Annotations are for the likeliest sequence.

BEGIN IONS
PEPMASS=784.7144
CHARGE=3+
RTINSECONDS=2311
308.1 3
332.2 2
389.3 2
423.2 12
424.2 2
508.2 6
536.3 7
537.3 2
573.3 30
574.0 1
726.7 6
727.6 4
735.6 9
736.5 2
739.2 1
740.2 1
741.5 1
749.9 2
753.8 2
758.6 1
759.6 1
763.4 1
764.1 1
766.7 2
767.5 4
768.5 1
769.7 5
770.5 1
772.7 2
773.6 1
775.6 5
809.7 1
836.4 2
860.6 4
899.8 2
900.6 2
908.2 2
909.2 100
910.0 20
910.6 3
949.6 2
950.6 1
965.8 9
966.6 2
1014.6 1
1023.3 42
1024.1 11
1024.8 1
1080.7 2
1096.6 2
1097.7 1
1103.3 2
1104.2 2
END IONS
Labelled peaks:
735.6 y(7)
949.6 y(9) +TI
775.6 y(13)++
860.6 y(15)++ +GI
909.2 y(16)++ +P
965.8 y(17)++ +L
1023.3 y(18)++ +D
308.1 b(2) +FC(+57.02)
423.2 b(3) +D
536.3 b(4) +L
508.2 a(4)
424.2 b(3) M+1
537.3 b(4) M+1
736.5 y(7) M+1
950.6 y(9) M+1
Shortlist:
  FC(+57.02)DLPGIMQH(+57.02)FTIPASAFDK (70%)

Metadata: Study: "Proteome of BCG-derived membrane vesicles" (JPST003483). The sample is from Mycobacterium tuberculosis variant bovis BCG. Sample conditions: strain: BCG; material: membrane vesicles; extract: SDS-PAGE in-gel tryptic digest. The digest was prepared with trypsin. Acquired on LTQ Orbitrap Velos Pro. Expect fragment mass errors of up to 0.5 m/z.